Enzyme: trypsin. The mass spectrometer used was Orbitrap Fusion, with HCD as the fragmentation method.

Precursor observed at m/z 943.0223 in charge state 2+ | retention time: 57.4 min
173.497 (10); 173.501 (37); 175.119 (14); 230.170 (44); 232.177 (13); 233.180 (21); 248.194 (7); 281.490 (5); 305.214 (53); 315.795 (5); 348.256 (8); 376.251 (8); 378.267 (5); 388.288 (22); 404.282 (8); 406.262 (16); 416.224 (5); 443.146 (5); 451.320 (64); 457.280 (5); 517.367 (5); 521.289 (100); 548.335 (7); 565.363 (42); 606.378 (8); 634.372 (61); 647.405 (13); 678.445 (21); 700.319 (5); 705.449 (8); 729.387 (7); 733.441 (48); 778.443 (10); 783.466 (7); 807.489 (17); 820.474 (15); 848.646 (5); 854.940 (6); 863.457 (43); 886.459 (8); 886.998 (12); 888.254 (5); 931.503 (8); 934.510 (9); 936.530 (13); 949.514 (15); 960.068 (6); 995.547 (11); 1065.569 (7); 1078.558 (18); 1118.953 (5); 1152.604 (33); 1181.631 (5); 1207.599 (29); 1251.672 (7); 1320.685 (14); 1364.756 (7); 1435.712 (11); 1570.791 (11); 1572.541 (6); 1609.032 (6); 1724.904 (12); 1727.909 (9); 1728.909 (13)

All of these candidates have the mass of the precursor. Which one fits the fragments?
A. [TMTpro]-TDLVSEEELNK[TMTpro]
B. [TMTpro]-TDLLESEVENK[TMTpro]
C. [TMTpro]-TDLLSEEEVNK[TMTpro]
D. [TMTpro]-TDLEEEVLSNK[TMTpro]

[TMTpro]-TDLVSEEELNK[TMTpro], labeled A.

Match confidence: 0.99
Peak labels:
b2	521.289
y1	451.320
b3	634.372
tag ion	305.214
b4	733.441
y2	565.363
y7	1152.604
b8	1207.599
y3	678.445
b7	1078.558
y4	807.489
b1	406.262
b6	949.514
b5	820.474
b9	1320.685
y5	936.530
prec-NH3^2	934.510
a3	606.378
b6-H2O	931.503
a4	705.449
y9	1364.756
y6	1065.569
y8	1251.672
y2-NH3	548.335
a1	378.267